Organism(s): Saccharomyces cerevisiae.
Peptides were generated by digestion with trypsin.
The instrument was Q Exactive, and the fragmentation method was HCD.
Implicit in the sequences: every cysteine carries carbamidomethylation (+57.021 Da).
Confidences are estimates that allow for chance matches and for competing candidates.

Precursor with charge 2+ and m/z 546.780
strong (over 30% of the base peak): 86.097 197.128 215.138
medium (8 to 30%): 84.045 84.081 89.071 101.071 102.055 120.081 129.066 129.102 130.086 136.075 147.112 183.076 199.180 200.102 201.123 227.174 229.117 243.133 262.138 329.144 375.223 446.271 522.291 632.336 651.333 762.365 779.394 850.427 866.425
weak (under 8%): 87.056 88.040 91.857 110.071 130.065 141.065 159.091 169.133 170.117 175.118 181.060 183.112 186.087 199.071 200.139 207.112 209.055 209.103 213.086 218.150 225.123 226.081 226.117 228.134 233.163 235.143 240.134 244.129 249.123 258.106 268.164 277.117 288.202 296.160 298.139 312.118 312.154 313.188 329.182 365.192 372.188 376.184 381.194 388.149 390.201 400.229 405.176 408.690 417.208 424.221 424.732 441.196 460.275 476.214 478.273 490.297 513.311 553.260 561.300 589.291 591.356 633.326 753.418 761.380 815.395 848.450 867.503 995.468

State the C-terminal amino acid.
K = lysine.

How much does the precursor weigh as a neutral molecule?
With 1.00728 as the proton mass, (m/z − 1.00728) × 2 = 1091.545 Da.

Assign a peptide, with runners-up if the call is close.
EIAQEFLDK 0.99

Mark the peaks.
147.11 y1; 262.14 y2; 375.22 y3; 522.29 y4; 651.33 y5; 779.39 y6; 390.20 y6^2; 850.43 y7; 243.13 b2; 129.10 y1-H2O; 130.09 y1-NH3; 244.13 y2-H2O; 633.33 y5-H2O; 761.38 y6-H2O; 762.37 y6-NH3; 381.19 y6-H2O^2; 417.21 y7-NH3^2; 225.12 b2-H2O; 296.16 b3-H2O; 424.22 b4-H2O; 553.26 b5-H2O; 102.06 a1; 215.14 a2; 200.10 int AQ; 201.12 int LD-CO; 229.12 int LD; 249.12 int EF-CO; 258.11 int QE; 277.12 int EF; 313.19 int IAQ; 329.14 int AQE; 376.18 int FLD; 405.18 int QEF; 476.21 int AQEF; 84.05 Imm-E-H2O; 84.08 Imm-K-NH3; 86.10 Imm-L/I; 88.04 Imm-D; 101.07 Imm-Q; 120.08 Imm-F

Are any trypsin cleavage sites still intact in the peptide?
Missed cleavages: none.

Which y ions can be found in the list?
y1, y2, y3, y4, y5, y6 and y7.

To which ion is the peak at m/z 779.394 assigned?
The peak at m/z 779.394 is y6: the last 6 residues (QEFLDK), charge 1+.

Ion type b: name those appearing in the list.
b2.